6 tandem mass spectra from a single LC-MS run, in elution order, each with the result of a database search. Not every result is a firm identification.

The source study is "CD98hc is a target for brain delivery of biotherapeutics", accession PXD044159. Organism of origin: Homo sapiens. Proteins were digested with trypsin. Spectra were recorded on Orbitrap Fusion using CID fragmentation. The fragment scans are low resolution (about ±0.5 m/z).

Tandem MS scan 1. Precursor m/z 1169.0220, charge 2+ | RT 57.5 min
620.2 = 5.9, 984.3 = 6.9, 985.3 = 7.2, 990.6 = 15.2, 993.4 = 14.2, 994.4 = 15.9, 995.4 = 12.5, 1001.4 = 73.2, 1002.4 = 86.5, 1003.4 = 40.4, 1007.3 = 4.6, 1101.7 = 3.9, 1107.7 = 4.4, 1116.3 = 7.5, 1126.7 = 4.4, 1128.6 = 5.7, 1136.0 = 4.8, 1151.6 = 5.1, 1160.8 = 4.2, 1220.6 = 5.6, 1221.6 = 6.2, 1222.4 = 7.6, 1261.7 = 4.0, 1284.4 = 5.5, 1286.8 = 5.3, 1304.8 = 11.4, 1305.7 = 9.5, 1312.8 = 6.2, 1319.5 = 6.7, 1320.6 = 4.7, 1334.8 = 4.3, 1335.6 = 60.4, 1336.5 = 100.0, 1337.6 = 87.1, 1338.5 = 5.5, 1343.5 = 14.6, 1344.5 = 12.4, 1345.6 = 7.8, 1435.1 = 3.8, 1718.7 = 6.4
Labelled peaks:
* 1001.4 = y9
* 1335.6 = b9
* 1343.5 = y12
* 993.4 = b6
* 1344.5 = y12 13C
* 1116.3 = y10
* 984.3 = y9-NH3
* 620.2 = y5
* 1220.6 = b8
Top hit: [TMT6plex]-LC[Carbamidomethyl]QC[Carbamidomethyl]SDNIDPNAVGNC[Carbamidomethyl]NR via the M+1 peak, probability 0.65

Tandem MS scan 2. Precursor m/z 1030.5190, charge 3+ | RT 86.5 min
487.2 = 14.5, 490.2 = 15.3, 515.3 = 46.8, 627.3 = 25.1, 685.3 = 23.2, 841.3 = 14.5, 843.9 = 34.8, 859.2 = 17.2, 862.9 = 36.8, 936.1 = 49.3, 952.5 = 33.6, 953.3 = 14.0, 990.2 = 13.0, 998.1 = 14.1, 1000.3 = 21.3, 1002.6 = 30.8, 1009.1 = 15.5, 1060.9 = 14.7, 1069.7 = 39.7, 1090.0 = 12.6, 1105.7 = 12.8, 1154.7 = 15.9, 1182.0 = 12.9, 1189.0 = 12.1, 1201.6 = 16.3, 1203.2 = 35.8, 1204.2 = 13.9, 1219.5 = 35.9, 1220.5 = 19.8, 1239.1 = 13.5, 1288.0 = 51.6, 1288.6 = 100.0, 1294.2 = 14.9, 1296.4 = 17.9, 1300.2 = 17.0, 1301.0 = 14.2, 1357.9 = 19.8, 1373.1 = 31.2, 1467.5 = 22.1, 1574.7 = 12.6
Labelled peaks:
* 1288.0 = y22++
* 936.1 = y14++
* 515.3 = b3
* 1069.7 = y17++
* 862.9 = b16-H2O++
* 1219.5 = b11
* 1203.2 = y20++
* 952.5 = b8
* 1373.1 = y24++
* 627.3 = y3
* 685.3 = b5
* 1357.9 = b24++
* 1220.5 = b11 13C
* 859.2 = y22+++
* 1201.6 = b11-H2O
* 1154.7 = y19++
* 490.2 = y2
* 487.2 = a3
* 953.3 = b8 13C
Top hit: [TMT6plex]-DGLP[Oxidation]GPP[Oxidation]GPP[Oxidation]GPPSP[Oxidation]EFETETLHNK[TMT6plex], probability 0.10 / [TMT6plex]-DGLP[Oxidation]GPP[Oxidation]GPP[Oxidation]GP[Oxidation]PSPEFETETLHNK[TMT6plex], probability 0.10 / [TMT6plex]-DGLP[Oxidation]GPP[Oxidation]GPP[Oxidation]GPP[Oxidation]SPEFETETLHNK[TMT6plex], probability 0.10
Localization is not certain.

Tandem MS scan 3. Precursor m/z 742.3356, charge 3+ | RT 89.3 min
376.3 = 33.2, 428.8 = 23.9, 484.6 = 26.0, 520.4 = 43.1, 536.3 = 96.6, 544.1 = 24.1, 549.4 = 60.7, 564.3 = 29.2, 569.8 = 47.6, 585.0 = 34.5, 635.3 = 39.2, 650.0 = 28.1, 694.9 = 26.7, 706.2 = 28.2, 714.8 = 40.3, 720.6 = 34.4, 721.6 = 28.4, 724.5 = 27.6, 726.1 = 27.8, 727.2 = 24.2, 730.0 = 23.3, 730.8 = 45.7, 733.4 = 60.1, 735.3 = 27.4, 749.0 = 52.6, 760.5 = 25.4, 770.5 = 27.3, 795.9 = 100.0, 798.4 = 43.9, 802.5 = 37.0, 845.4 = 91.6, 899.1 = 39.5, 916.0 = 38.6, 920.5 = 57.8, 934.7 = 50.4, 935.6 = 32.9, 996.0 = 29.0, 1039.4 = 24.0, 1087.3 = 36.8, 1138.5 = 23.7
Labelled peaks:
* 920.5 = b15++
* 569.8 = b9++
* 798.4 = y8
* 714.8 = b11++
* 1087.3 = y10
* 650.0 = b10++
* 544.1 = y10++
* 1039.4 = b8
* 1138.5 = b9
Top hit: [TMT6plex]-GM[Oxidation]LC[Carbamidomethyl]GFGAVC[Carbamidomethyl]EPN[Deamidated]AEGPGR, probability 0.55

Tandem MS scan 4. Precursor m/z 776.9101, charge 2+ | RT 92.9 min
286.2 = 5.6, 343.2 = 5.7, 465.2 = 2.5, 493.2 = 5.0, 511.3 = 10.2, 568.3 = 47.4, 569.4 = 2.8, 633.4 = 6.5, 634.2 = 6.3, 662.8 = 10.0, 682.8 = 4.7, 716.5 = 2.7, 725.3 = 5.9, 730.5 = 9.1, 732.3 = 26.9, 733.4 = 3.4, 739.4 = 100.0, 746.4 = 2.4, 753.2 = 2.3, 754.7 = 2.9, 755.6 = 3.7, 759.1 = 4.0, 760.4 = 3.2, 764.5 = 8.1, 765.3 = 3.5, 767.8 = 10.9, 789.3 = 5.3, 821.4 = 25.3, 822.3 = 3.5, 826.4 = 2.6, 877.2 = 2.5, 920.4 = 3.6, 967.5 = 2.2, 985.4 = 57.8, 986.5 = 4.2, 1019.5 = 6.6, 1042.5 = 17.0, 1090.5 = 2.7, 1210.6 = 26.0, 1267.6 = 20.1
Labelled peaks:
* 985.4 = b9
* 568.3 = y7
* 732.3 = b6
* 1210.6 = b12
* 821.4 = y10
* 1267.6 = b13
* 1042.5 = b10
* 767.8 = precursor-H2O++
* 511.3 = y6
* 764.5 = y9
* 633.4 = b5
* 343.2 = y4
* 286.2 = y3
* 789.3 = b7
* 493.2 = y6-H2O
* 986.5 = b9 13C
* 920.4 = y11
* 765.3 = y9 13C
* 822.3 = y10 13C
* 733.4 = b6 13C
* 569.4 = y7 13C
* 746.4 = y9-H2O
* 967.5 = b9-H2O
Top hit: [TMT6plex]-GSDGSVGPVGPAGPIG, probability 0.90
Elemental formula: C64[13C]4H110N17[15N]O23
Bonds covered: 7 of 15
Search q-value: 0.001
From protein: Collagen alpha-2(I) chain (COL1A2, P08123)
Order not shown by the fragments: G1-S5, P8-V9, P11-A12, P14-G16

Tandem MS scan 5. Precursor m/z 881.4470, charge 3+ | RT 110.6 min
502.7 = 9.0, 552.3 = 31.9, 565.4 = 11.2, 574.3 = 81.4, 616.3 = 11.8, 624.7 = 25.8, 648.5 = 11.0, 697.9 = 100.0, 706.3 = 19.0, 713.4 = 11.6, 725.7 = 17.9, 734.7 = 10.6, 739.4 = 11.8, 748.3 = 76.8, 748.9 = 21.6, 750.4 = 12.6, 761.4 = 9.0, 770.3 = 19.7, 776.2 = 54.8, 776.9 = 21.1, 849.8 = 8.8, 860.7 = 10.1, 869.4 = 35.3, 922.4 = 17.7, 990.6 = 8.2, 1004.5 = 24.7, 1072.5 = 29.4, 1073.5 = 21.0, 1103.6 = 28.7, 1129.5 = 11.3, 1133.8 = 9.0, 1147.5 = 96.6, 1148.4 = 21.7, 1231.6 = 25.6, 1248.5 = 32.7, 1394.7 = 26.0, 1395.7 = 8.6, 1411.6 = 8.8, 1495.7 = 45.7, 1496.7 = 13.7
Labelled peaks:
* 697.9 = b9++
* 1147.5 = y9
* 574.3 = y9++
* 748.3 = b10++
* 1495.7 = b10
* 1248.5 = y10
* 552.3 = b7++
* 1103.6 = b7
* 1394.7 = b9
* 624.7 = y10++
* 1231.6 = b8
* 1004.5 = b6
* 1148.4 = y9 13C
* 770.3 = y12++
* 706.3 = y11++
* 922.4 = y7
* 1496.7 = b10 13C
* 750.4 = y5
* 739.4 = b10-H2O++
* 713.4 = b4
* 1129.5 = y9-H2O
* 565.4 = y9-H2O++
* 502.7 = b6++
* 761.4 = y12-H2O++
* 1411.6 = y11
* 1395.7 = b9 13C
* 990.6 = b15++
Top hit: [TMT6plex]-ILQEYQVQYTPQGDSDN[Deamidated]GK[TMT6plex], probability 0.85
Elemental formula: C110[13C]8H182N26[15N]2O40
Bonds covered: 9 of 18
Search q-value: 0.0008
From protein: Glutaminase kidney isoform, mitochondrial (GLS, O94925)
Order not shown by the fragments: I1-E4, Y5-Q6, P11-Q12, G13-D14, D16-K19

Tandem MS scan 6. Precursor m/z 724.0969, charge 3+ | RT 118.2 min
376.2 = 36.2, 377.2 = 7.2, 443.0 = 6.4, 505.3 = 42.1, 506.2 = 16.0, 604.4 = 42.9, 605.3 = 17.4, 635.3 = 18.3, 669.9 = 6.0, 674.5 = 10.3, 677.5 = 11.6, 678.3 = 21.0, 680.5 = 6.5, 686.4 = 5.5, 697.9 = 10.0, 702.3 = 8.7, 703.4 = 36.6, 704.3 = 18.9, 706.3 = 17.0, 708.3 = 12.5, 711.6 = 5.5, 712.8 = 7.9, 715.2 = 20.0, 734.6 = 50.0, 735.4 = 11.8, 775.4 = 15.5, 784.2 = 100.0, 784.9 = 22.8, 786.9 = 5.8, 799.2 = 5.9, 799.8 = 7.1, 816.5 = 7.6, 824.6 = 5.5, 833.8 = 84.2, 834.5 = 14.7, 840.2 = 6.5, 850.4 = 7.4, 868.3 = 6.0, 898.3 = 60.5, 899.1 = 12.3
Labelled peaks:
* 784.2 = b12++
* 833.8 = b13++
* 898.3 = b14++
* 734.6 = b11++
* 604.4 = y3
* 505.3 = y2
* 703.4 = y4
* 376.2 = y1
* 678.3 = b10++
* 704.3 = y4 13C
* 605.3 = y3 13C
* 816.5 = y5
* 850.4 = y13++
* 377.2 = y1 13C
* 680.5 = b4-NH3
* 824.6 = b13-H2O++
* 686.4 = y4-NH3
Top hit: K[TMT6plex]LEPISNDDLLVVEK[TMT6plex], probability 0.80 / [TMT6plex]-KLEPISNDDLLVVEK[TMT6plex], probability 0.15
Localization is not certain.
From protein: Myoferlin (MYOF, Q9NZM1)